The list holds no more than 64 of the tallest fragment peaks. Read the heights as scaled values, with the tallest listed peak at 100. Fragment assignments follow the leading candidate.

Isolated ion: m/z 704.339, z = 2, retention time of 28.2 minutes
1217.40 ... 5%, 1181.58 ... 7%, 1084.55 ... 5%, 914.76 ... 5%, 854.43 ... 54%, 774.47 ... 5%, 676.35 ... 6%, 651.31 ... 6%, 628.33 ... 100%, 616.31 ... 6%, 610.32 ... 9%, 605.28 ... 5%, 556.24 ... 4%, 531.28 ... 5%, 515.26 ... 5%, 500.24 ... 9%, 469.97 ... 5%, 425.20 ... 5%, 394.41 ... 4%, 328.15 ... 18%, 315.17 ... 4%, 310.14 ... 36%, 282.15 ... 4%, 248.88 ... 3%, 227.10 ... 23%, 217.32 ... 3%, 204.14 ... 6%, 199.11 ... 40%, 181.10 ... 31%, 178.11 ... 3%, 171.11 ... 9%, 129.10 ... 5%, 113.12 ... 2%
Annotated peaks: 204.14 y2 +GK, 531.28 y5 +PTE, 628.33 y6 +P, 854.43 y8 +PE, 1181.58 y11 +PTE, 227.10 b2 +PE, 425.20 b4 +PT, 651.31 b6 +EP, 129.10 y1-H2O, 315.17 y3-H2O, 610.32 y6-H2O, 199.11 a2, 310.14 int. EPT-H2O, 328.15 int. EPT
Best match: PEPTEPEPPTEGK
Confidence: likely
Alternatives: PETPEPEPPTEGK - long shot
These differ by one swap of neighbours.

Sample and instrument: The analysed material came from Homo sapiens. The fragmentation method was HCD.